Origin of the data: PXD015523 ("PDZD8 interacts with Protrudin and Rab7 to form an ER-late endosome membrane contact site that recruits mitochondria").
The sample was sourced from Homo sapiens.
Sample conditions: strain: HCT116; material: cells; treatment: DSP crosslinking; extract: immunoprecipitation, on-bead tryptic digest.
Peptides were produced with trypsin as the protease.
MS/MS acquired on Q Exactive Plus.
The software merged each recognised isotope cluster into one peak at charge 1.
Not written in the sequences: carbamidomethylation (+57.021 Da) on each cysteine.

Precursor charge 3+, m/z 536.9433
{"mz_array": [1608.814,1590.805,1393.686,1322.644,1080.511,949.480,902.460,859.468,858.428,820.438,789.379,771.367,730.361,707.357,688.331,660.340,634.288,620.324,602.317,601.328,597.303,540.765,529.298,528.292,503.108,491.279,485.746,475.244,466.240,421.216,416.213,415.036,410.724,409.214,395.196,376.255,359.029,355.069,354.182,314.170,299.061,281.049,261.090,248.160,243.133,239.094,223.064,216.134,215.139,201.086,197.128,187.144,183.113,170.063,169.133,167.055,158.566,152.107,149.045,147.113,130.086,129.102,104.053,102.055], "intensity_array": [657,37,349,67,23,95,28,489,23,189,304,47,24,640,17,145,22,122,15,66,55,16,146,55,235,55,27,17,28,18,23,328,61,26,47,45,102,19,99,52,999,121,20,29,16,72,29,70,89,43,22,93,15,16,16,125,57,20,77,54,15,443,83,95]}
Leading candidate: SKAELMEISEDKTK [secure, 99%]
Mods: none | Elemental formula: C67H117N17O26S | Error: +0.3 ppm | Share of listed intensity explained: 56% | Species: Homo sapiens | Precursor neutral mass: 1607.808 Da
Fragment ions:
immonium E	102.055
immonium M	104.053
y1-H2O	129.102
y1-NH3	130.086
y1	147.113
b2	216.134
y2	248.160
AEL internal	314.170
y6^2+	354.182
y3	376.255
b7^2+	395.196
y7^2+	410.724
b4	416.213
y8-H2O^2+	466.240
y8^2+	475.244
y4	491.279
b5	529.298
y9^2+	540.765
y10^2+	597.303
y5-H2O	602.317
y5	620.324
b6	660.340
y12-H2O^2+	688.331
y6	707.357
b7-H2O	771.367
b7	789.379
y7	820.438
b8	902.460
y8	949.480
y9	1080.511
y11	1322.644
y12	1393.686
precursor	1608.814